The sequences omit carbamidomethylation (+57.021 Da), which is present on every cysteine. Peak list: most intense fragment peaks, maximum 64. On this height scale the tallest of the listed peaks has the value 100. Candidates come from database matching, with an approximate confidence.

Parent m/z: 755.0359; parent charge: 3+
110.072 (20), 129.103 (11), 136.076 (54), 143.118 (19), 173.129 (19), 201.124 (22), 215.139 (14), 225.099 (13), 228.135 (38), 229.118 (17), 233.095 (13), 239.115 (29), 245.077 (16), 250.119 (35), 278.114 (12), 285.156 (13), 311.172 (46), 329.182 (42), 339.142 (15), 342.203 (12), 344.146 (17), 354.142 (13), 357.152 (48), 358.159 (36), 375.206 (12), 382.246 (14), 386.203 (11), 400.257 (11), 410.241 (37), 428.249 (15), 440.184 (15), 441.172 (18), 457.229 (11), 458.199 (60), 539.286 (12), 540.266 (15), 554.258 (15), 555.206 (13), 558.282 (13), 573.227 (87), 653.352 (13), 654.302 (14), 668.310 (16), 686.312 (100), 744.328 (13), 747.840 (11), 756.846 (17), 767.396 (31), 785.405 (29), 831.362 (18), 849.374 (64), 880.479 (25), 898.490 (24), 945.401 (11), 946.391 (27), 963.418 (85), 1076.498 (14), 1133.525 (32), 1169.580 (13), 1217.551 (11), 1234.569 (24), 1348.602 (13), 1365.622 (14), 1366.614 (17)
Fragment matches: 357.15 = y3+; 458.20 = y4+; 573.23 = y5+; 686.31 = y6+; 849.37 = y7+; 963.42 = y8+; 1076.50 = y9+; 1133.53 = y10+; 1234.57 = y11+; 1365.62 = y12+; 228.14 = b3+; 329.18 = b4+; 428.25 = b5+; 785.41 = b8+; 898.49 = b9+; 339.14 = y3-H2O+; 441.17 = y4-NH3+; 278.11 = y5-H2O++; 831.36 = y7-H2O+; 945.40 = y8-H2O+; 946.39 = y8-NH3+; 1217.55 = y11-NH3+; 311.17 = b4-H2O+; 410.24 = b5-H2O+; 539.29 = b6-H2O+; 767.40 = b8-H2O+; 880.48 = b9-H2O+; 1169.58 = b12-H2O+; 400.26 = a5+; 173.13 = TV-CO internal; 201.12 = TV internal; 215.14 = LT internal; 225.10 = HS internal; 229.12 = VE internal; 233.10 = MT internal; 239.12 = TH internal; 245.08 = ED internal; 285.16 = GIN internal; 342.20 = DLI internal; 344.15 = VED internal; 354.14 = DTH internal; 358.16 = EDL internal; 386.20 = TGIN internal; 457.23 = VEDL internal; 110.07 = H immonium; 136.08 = Y immonium; 1366.61 = y12+ iso1
Top hit: GGLTVEDLIMTGINYLDTHSN
Posterior probability: 99%
Modifications: none | Molecular formula: C97H155N25O35S | Monoisotopic mass: 2262.0838 Da | Bond coverage: 14 of 20 | Protein match: Outer dynein arm-docking complex subunit 4 (ODAD4, Q96NG3) | Location: 217-237

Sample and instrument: The biological source of the sample is Homo sapiens. Fragmentation = HCD.